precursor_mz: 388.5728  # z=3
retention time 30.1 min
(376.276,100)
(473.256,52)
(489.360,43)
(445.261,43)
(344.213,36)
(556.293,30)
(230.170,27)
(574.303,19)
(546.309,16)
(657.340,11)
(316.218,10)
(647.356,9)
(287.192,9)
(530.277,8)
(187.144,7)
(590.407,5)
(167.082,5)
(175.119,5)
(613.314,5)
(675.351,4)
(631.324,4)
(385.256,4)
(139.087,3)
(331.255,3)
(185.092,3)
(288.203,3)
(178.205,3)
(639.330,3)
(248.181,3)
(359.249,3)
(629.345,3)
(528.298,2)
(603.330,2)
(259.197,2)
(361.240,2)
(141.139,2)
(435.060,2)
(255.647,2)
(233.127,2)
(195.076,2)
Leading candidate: [+229.1629]-GGETTLK[+229.1629], near certain
Modifications: a TMT 6/10/11-plex tag on the N-terminus and a TMT 6/10/11-plex tag on K7 | Molecular formula: C45[13C]8H92N10[15N]2O16 | Theoretical neutral mass: 1162.6963 Da | Mass error: +0.2 ppm | Matched intensity: 84% | Source protein: Protein NDRG2 (Ndrg2, Q9QYG0) | Protein positions: 248-254 | Order not shown by the fragments: none
Peak assignments: y1+ at 376.276, y2+ at 489.360, y3+ at 590.407, b1+ at 287.192, b2+ at 344.213, b3+ at 473.256, b4+ at 574.303, b5+ at 675.351, y1-NH3+ at 359.249, b4-H2O+ at 556.293, b5-H2O+ at 657.340, a1+ at 259.197, a2+ at 316.218, a3+ at 445.261, a4+ at 546.309, a5+ at 647.356, cleaved tag at 230.170

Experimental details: The sample derives from Mus musculus. The sample: run type: fraction series; material: liver; genotype: Hlcs floxed; time: 24 h fasted; tmt mix: eGFP-injected control and iCre-injected Hlcs liver knockout; fraction: 13. Enzymatic digestion was performed using trypsin. Fragment spectra were generated by HCD and measured on Orbitrap Fusion Lumos.